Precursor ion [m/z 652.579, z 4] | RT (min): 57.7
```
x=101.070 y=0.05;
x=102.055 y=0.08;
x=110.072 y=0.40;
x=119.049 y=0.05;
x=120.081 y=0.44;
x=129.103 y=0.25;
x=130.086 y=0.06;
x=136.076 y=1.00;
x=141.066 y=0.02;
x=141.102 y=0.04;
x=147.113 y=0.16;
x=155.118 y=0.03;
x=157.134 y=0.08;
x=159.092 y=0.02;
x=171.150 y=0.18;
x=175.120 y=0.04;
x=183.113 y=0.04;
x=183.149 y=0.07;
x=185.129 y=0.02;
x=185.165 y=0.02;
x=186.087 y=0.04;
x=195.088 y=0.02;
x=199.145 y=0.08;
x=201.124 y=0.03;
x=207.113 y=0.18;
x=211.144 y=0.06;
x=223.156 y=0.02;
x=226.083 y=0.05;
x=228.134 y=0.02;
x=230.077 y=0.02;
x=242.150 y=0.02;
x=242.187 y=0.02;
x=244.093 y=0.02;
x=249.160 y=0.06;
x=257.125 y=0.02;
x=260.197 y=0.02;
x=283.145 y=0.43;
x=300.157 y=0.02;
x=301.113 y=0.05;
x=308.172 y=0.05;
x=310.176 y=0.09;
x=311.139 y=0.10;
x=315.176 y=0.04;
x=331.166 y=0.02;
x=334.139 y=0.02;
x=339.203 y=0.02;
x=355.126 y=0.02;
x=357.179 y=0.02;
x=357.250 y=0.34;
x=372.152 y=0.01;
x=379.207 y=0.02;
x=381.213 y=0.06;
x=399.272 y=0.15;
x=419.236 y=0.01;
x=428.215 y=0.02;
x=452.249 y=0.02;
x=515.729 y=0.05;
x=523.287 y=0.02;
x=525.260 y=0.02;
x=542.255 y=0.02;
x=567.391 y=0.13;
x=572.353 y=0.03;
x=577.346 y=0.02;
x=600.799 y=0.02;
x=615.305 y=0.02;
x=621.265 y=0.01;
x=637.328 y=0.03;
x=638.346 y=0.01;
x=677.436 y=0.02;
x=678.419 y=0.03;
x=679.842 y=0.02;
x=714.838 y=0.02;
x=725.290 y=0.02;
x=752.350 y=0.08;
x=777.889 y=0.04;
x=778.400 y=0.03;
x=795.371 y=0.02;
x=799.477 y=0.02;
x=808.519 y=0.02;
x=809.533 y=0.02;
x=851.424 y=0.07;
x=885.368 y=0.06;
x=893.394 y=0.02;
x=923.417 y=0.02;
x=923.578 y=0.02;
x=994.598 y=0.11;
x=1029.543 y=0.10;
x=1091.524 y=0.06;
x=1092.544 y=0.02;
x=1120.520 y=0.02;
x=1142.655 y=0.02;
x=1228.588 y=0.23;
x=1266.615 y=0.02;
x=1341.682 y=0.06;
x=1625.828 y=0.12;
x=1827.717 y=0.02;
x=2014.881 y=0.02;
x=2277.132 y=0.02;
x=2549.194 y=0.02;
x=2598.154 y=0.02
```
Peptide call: VVIGHAC[Carbamidomethyl]GEPAHLVNAMVDNAAAYK [confident]
Theoretical neutral mass: 2606.2734 Da
Intensity explained: 47%
From protein: 4-hydroxybutyrate CoA-transferase (HMPREF9195_01873, A0AA87NTL5)
Order taken from the database: I3-A6, C7-A11, V14-N15
Annotation: y(1) 147.113; y(2) 310.176; y(3) 381.213; y(4) 452.249; y(5) 523.287; y(6) 637.328; y(7) 752.350; y(8) 851.424; y(12) 1266.615; b(2) 199.145; b(6) 577.346; b(11) 1091.524; b(12) 1228.588; b(13) 1341.682; b(15)^2 777.889; b(16) 1625.828; y(1)-18 129.103; y(1)-17 130.086; a(2) 171.150; NAA internal 257.125; DNA internal 301.113; IGH internal 308.172; DNAA internal 372.152; IGHA internal 379.207; immonium E 102.055; immonium H 110.072; immonium Y 136.076

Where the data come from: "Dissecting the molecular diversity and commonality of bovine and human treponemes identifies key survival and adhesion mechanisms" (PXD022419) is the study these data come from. The sample: material: cell pellet. Protein digestion was performed with trypsin. Acquisition was done on Q Exactive.